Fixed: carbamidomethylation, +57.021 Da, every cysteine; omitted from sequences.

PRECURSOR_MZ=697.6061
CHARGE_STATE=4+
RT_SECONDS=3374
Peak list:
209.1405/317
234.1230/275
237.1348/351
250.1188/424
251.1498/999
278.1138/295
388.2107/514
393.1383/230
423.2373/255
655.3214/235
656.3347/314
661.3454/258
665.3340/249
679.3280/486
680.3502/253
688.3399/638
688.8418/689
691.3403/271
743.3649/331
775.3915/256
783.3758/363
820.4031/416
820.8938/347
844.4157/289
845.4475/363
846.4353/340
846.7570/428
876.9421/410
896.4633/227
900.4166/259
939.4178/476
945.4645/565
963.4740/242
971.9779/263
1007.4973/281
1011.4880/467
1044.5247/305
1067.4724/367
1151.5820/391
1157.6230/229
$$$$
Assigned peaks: int. HV-CO = 209.1405, int. HV = 237.1348, b2 = 251.1498, b3 = 388.2107, b8²⁺ = 423.2373, y6 = 656.3347, b6 = 661.3454, y7 = 743.3649, y15²⁺ = 820.4031, y8 = 844.4157, b8 = 845.4475, y23³⁺ = 846.4353, y16²⁺ = 876.9421, y9 = 945.4645, y17-NH3²⁺ = 963.4740, y17²⁺ = 971.9779, y18²⁺ = 1007.4973, y10 = 1044.5247, y11 = 1157.6230
Leading candidate: LHHVSSLAW[Trp->Kynurenin]LDEHTLVTTSHDASVK, fairly confident, 90%
Molecular formula: C122H191N35O40; Theoretical neutral mass: 2786.3988 Da; Precursor mass error: -1.2 ppm; Share of listed intensity explained: 48%; Cleavages seen: 13 of 24; Protein: WD repeat-containing protein 1 (Wdr1, O88342); Taxon: Mus musculus; Observed mass: 2786.395 Da

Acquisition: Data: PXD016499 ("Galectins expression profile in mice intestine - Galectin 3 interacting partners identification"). Material from Mus musculus was analysed. Recorded for this sample: strain: C57BL/6; material: jejunum enterocytes. The protein sample was treated with trypsin for digestion. Peptides were fragmented with HCD.